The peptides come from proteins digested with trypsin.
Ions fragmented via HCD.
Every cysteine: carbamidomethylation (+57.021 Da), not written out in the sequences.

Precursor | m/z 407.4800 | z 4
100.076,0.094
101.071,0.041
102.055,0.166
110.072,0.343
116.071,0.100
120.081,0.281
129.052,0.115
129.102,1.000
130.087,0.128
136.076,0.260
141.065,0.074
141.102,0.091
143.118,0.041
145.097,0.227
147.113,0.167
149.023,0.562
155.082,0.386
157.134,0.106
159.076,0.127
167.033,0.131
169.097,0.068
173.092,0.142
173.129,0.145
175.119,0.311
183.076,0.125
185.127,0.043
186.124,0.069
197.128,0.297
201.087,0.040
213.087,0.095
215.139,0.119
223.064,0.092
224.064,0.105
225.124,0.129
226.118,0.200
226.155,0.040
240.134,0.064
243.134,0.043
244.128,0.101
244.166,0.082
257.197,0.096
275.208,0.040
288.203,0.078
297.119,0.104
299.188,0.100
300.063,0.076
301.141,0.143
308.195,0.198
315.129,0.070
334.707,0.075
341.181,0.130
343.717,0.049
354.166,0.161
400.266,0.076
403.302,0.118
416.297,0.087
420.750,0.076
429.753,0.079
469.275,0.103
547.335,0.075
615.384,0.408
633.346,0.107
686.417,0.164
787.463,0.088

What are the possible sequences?
ELEANVLATAPDKKK 0.90

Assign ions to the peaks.
  147.113 y1
  275.208 y2
  403.302 y3
  615.384 y5
  308.195 y5^2+
  686.417 y6
  343.717 y6^2+
  787.463 y7
  429.753 y8^2+
  243.134 b2
  129.102 y1-H2O
  130.087 y1-NH3
  257.197 y2-H2O
  299.188 y5-H2O^2+
  334.707 y6-H2O^2+
  420.750 y8-H2O^2+
  225.124 b2-H2O
  354.166 b3-H2O
  102.055 a1
  215.139 a2
  226.118 internal ATA-H2O
  244.128 internal ATA
  297.119 internal EAN-H2O
  315.129 internal EAN
  341.181 internal PDK
  469.275 internal PDKK

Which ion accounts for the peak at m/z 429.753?
For m/z 429.753, the assignment is y8^2+: the last 8 residues (ATAPDKKK), charge 2+.